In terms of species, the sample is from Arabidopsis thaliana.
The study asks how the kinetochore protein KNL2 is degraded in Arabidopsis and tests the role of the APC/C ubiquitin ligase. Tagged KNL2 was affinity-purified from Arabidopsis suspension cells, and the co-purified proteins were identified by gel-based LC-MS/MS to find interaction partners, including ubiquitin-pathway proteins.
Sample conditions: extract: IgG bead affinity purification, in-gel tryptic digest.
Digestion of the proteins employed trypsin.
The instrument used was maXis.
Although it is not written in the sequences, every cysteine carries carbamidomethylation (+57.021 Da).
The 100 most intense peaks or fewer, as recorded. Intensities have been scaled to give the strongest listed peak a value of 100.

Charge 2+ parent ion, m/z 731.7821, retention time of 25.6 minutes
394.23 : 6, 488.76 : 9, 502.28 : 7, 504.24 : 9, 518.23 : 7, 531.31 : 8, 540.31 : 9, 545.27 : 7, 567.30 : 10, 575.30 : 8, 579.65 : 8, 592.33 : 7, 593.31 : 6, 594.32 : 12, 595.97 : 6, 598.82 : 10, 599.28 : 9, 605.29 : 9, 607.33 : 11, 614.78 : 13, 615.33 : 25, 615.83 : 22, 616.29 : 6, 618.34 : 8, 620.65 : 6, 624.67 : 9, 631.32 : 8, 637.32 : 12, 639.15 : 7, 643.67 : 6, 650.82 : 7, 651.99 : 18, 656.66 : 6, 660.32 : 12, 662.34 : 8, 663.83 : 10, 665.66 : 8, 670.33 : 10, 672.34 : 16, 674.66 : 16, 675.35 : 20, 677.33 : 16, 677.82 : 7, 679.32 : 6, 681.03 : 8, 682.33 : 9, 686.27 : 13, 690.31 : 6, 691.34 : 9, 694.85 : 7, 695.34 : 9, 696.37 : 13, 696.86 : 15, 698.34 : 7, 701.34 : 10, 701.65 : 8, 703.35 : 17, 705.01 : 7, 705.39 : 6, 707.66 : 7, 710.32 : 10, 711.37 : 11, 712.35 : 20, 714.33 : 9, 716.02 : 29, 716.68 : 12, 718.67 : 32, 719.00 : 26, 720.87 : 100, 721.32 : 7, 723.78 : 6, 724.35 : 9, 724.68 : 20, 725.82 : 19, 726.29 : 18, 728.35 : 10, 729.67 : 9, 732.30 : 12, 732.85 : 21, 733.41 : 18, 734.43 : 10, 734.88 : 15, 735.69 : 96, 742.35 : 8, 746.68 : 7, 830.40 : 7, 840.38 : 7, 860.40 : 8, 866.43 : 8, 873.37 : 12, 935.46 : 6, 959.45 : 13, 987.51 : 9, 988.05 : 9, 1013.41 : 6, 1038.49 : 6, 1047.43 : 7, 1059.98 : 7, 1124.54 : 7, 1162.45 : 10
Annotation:
y6 726.29
y7 873.37
y9 1047.43
y10 1162.45
Top hit: GNEDSSFGDDYEK
Chance of being right: 0.90
PTMs: none
Molecular formula: C60H83N15O28
Error: -2.4 ppm
Matched intensity: 4%
Cleavages seen: 4 of 12
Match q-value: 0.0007
Observed mass: 1461.550 Da
Residues whose order the peaks leave open: G1-E3, G8-K13